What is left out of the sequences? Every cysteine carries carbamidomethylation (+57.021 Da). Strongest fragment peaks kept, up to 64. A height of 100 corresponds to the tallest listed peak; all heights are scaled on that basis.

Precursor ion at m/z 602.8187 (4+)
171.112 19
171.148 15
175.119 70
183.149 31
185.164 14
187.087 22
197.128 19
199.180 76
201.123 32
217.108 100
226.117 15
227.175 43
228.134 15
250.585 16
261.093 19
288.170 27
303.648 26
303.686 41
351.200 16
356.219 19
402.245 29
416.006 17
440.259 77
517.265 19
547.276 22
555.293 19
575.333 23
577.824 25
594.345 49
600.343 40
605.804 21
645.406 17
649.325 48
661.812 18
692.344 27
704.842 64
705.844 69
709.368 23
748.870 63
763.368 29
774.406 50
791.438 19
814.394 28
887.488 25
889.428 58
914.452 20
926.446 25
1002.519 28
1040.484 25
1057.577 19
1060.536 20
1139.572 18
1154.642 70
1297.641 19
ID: VPISALSLMAQTGHLDKEDVQR [0.99]
Modifications: none
Error: -3.0 ppm
Matched intensity: 30%
Cleavages seen: 12 of 21
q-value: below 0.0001
Protein match: histidine kinase (mbrD, Q8VUG9)
Residues: 127-148
Taxon: Streptococcus mutans
Peak assignments:
175.12  y1
197.13  b2
402.25  y3
517.27  y4
649.33  y11++
704.84  y12-NH3++
748.87  y13++
774.41  y6
814.39  y14++
889.43  y7
914.45  y16++
1002.52  y8
1139.57  y9
1297.64  y11
Probable co-eluting peptide: AGNFSMEEMAEGINYAHDHGVK/4 at m/z 602.52, with y4 440.26, y6 692.34, y8 926.45, y9 1040.48

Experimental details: The analysed material came from Streptococcus mutans serotype C. The peptides come from proteins digested with trypsin. Acquisition instrument: Q Exactive HF.